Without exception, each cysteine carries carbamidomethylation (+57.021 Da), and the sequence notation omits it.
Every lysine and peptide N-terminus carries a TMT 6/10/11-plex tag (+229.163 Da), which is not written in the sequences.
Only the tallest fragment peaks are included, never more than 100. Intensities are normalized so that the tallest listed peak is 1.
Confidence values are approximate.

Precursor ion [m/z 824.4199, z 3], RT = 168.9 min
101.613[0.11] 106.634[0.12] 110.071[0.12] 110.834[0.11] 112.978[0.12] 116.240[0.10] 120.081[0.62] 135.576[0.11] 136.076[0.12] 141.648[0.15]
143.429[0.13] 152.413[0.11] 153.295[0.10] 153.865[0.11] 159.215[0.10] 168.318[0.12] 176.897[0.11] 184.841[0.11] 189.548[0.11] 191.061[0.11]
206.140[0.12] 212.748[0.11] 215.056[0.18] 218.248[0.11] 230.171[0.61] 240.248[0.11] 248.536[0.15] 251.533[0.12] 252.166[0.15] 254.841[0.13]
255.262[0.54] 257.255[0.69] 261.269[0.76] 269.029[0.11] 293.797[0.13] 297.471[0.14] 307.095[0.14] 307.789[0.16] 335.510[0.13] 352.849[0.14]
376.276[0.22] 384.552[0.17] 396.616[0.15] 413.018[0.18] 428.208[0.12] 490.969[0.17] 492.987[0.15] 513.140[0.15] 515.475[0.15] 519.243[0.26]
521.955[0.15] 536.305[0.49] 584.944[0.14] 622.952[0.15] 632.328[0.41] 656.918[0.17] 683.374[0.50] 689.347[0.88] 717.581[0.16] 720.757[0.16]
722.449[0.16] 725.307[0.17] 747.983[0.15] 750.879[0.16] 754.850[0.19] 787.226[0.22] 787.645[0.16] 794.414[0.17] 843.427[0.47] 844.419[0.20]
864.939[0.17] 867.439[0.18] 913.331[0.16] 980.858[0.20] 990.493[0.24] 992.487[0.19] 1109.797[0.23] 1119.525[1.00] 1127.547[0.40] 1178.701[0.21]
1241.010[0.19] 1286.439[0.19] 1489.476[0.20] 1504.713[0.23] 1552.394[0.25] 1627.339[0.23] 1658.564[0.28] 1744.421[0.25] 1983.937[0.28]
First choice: ECIGPGFELINNSQFCK, probability 99%
Mods: only the fixed ones | Theoretical neutral mass: 2470.2390 Da | Share of listed intensity explained: 30% | Protein: Laminin, alpha 3/5 (MGAL_10B077704, A0A8B6G9Q8) | Residues: 1364-1380 | Observed mass: 2470.238 Da | Order taken from the database: E1-C2, P5-G6, L9-Q14
Fragment assignments:
* 120.081 = immonium F
* 230.171 = tag ion
* 376.276 = y1
* 519.243 = b2
* 536.305 = y2
* 632.328 = b3
* 683.374 = y3
* 689.347 = b4
* 794.414 = y4-NH3
* 843.427 = b6
* 990.493 = b7
* 1119.525 = b8

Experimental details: Organism: Mytilus galloprovincialis. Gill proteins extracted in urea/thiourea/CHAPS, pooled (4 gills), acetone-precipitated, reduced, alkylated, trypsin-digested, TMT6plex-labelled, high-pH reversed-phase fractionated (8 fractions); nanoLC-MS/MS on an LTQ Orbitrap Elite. Sample conditions: run type: fraction series; material: gills; mixed conditions: control, solvent control (acetone) and TDCPP 10 µg/L at 7 and 28 days; extract: high pH reversed-phase peptide fraction; fraction: fraction 6. The proteins had been digested by trypsin. Instrument used: LTQ Orbitrap Elite.